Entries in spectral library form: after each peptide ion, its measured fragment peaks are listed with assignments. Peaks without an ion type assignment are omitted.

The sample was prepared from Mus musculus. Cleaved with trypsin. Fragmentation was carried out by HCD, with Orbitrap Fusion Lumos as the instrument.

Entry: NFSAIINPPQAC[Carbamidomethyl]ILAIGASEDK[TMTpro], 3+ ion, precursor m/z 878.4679
120.08=10 immonium F / 216.10=7 internal GAS /
217.08=6 internal SE / 228.13=9 internal IN /
234.12=25 a2 / 262.12=55 b2 /
272.16=8 internal SAI / 305.21=24 tag ion /
323.17=17 internal PPQ / 331.14=30 b3-H2O /
345.16=8 internal AC[Carbamidomethyl]I / 349.15=11 b3 /
394.21=31 internal PPQA / 402.18=52 b4-H2O /
420.19=32 b4 / 451.32=100 y1 /
516.25=8 b5-NH3 / 533.27=34 b5 /
554.24=28 internal PPQAC[Carbamidomethyl] / 566.35=65 y2 /
646.36=14 b6 / 667.32=35 internal PPQAC[Carbamidomethyl]I /
695.39=28 y3 / 743.37=7 b7-NH3 /
760.40=18 b7 / 782.42=54 y4 /
853.46=23 y5 / 910.48=96 y6 /
937.51=16 y15²⁺ / 938.01=22 y15²⁺ 13C /
1023.57=20 y7 / 1094.60=12 y8
Estimated confidence: 99%

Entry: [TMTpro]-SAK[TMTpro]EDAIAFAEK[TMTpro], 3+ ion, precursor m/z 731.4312
120.08=6 immonium F / 305.21=26 tag ion /
392.25=14 b1 / 448.30=5 b3²⁺ /
451.32=67 y1 / 463.28=7 b2 /
512.82=10 b4²⁺ / 562.35=5 y2-H2O /
570.33=100 b5²⁺ / 580.36=36 y2 /
605.85=64 b6²⁺ / 651.40=48 y3 /
662.39=56 b7²⁺ / 697.91=52 b8²⁺ /
771.45=17 b9²⁺ / 771.95=18 b9²⁺ 13C /
798.47=45 y4 / 806.96=11 b10²⁺ /
807.47=14 b10²⁺ 13C / 869.51=53 y5 /
1053.64=21 y7 / 1139.65=14 b5 /
1168.66=13 y8 / 1169.66=15 y8 13C /
1210.70=10 b6 / 1297.70=4 y9 /
1305.77=5 b7-H2O / 1323.78=6 b7 /
1394.82=5 b8
Estimated confidence: 99%